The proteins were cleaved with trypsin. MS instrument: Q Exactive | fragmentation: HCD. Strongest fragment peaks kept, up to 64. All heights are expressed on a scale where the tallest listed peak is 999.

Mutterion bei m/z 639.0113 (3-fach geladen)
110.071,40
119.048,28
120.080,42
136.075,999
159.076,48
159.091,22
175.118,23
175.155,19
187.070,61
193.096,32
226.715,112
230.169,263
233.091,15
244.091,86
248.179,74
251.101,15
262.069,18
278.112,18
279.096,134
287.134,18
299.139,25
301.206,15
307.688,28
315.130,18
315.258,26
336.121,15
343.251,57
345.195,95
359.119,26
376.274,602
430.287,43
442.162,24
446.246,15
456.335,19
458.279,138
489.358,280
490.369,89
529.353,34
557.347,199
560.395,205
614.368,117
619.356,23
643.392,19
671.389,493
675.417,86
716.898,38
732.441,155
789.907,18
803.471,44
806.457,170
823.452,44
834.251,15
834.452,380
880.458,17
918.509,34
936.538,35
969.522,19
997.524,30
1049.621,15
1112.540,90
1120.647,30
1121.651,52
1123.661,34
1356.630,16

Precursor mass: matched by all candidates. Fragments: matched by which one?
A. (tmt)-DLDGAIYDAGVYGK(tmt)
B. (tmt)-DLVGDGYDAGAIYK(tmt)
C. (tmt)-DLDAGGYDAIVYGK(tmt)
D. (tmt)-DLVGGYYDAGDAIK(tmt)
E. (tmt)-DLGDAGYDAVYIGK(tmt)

(tmt)-DLVGGYYDAGDAIK(tmt), choice D.

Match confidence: 99%
Peak identities:
ion	m/z
y1	376.274
y2	489.358
y3	560.395
y4	675.417
y5	732.441
y6	803.471
y7	918.509
b1	345.195
b2	458.279
b3	557.347
b4	614.368
b5	671.389
b6	834.452
b7	997.524
b8	1112.540
a2	430.287
a3	529.353
a5	643.392
a6	806.457
a7	969.522
internal DA-CO	159.076
internal DA	187.070
internal DAG	244.091
internal YD-CO	251.101
internal GGY	278.112
internal YD	279.096
internal AGDA	315.130
internal DAGD	359.119
internal YYD	442.162
Imm-Y	136.075
tag ion	230.169
y2 13C	490.369